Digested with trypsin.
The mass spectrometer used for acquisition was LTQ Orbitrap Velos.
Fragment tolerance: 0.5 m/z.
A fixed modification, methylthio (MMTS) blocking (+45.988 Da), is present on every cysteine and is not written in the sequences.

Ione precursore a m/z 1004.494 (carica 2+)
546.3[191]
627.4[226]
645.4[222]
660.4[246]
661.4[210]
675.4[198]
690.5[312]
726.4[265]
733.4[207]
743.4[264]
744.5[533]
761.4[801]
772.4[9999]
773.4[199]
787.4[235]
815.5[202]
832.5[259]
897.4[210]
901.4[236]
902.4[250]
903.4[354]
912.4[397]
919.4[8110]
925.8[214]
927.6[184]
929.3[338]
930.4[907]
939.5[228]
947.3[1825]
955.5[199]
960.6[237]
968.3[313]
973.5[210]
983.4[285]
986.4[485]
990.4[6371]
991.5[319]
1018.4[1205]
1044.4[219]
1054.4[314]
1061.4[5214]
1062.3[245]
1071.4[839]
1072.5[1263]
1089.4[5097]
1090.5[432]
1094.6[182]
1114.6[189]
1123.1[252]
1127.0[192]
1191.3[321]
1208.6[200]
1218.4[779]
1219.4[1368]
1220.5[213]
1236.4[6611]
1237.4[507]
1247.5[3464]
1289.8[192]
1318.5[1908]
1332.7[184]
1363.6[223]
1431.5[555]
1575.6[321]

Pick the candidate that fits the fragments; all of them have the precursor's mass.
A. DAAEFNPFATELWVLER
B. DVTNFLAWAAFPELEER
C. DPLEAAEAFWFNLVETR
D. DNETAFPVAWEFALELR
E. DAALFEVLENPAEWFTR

DVTNFLAWAAFPELEER (B). Series b and y, matched ions: 2 for A, 17 for B, 2 for C, 1 for D and 1 for E.

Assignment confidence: confident, 99%
Ions assigned: 546.3: y4, 772.4: y6, 919.4: y7, 990.4: y8, 1061.4: y9, 1247.5: y10, 1318.5: y11, 1431.5: y12, 897.4: y15++, 761.4: b7, 947.3: b8, 1018.4: b9, 1089.4: b10, 1236.4: b11, 1575.6: b14, 901.4: y7-H2O, 902.4: y7-NH3, 1044.4: y9-NH3, 929.3: b8-H2O, 930.4: b8-NH3, 1071.4: b10-H2O, 1072.5: b10-NH3, 1218.4: b11-H2O, 1219.4: b11-NH3, 733.4: a7, 773.4: y6 isotope, 991.5: y8 isotope, 1062.3: y9 isotope, 1090.5: b10 isotope, 1220.5: b11-NH3 isotope, 1237.4: b11 isotope